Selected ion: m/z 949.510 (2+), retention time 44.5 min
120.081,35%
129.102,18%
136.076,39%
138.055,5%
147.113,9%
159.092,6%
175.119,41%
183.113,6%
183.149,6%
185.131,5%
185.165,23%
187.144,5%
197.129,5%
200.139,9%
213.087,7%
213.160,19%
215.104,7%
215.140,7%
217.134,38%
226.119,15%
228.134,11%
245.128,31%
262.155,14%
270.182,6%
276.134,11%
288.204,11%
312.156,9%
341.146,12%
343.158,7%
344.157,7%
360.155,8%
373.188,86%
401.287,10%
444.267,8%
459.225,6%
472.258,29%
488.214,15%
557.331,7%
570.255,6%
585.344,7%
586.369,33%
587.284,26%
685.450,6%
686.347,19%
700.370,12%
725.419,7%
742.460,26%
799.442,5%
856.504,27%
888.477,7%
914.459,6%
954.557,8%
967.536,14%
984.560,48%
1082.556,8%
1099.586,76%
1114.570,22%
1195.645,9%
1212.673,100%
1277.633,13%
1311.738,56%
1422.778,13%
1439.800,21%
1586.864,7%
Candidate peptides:
1. VDPFQVLDQNGVGQLVR(me) (30%)
Neutral mass: 1897.005 Da
Matched peaks: imm(F) at 120.081, VL-CO internal at 185.165, QV-CO internal at 200.139, DP internal at 213.087, VL internal at 213.160, b2 at 215.104, PF-CO internal at 217.134, QV internal at 228.134, PF internal at 245.128, FQ internal at 276.134, y2 at 288.204, b3 at 312.156, DPF internal at 360.155, PFQ internal at 373.188, y3 at 401.287, b4 at 459.225, PFQV internal at 472.258, DPFQ internal at 488.214, b5-NH3 at 570.255, PFQVL internal at 585.344, y5 at 586.369, b5 at 587.284, b6 at 686.347, PFQVLD internal at 700.370, y7 at 742.460, b7 at 799.442, y8 at 856.504, b8 at 914.459, y9-NH3 at 967.536, y9 at 984.560, y10-NH3 at 1082.556, y10 at 1099.586, y11-NH3 at 1195.645, y11 at 1212.673, y12 at 1311.738, y13-NH3 at 1422.778, y13 at 1439.800, y14 at 1586.864

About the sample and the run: Digestion: trypsin. Note that the data were acquired on Q Exactive HF with HCD fragmentation.